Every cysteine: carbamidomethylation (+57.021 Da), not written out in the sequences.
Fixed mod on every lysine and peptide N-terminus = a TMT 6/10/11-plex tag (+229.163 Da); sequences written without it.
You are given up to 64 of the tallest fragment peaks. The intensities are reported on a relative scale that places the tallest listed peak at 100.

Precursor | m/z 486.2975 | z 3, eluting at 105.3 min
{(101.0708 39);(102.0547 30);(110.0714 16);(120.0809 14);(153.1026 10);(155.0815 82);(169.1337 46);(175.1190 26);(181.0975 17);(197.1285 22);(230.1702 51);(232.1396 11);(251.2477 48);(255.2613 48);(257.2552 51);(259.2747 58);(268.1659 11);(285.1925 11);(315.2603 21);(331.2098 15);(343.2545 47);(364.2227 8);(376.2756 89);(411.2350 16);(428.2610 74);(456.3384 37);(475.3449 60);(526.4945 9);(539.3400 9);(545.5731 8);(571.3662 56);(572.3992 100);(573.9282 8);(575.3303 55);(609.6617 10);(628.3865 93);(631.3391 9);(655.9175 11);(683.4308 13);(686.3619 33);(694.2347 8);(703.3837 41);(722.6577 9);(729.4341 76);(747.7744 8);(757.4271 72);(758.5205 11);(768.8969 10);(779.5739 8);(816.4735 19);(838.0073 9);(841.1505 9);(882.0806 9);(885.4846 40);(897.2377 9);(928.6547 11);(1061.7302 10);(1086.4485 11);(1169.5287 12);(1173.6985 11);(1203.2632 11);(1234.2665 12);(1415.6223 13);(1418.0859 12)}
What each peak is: 101.0708 (immonium Q), 102.0547 (immonium E), 230.1702 (intact tag), 315.2603 (a1), 343.2545 (b1), 376.2756 (y1), 456.3384 (b2), 475.3449 (y2), 571.3662 (b3), 572.3992 (y3), 628.3865 (b4), 683.4308 (y4-17), 729.4341 (a5), 757.4271 (b5), 885.4846 (b6)
First choice: LIDGEQPVK
Confidence: 99%
Modifications: only the fixed ones
Protein's organism: Mytilus galloprovincialis
Observed mass: 1455.871 Da

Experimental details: Species sampled: Mytilus galloprovincialis. Sample conditions: run type: fraction series; material: gills; mixed conditions: control, solvent control (acetone) and TDCPP 10 µg/L at 7 and 28 days; extract: high pH reversed-phase peptide fraction; fraction: fraction 4. Digestion was done with trypsin. The mass spectrometer used for acquisition was LTQ Orbitrap Elite.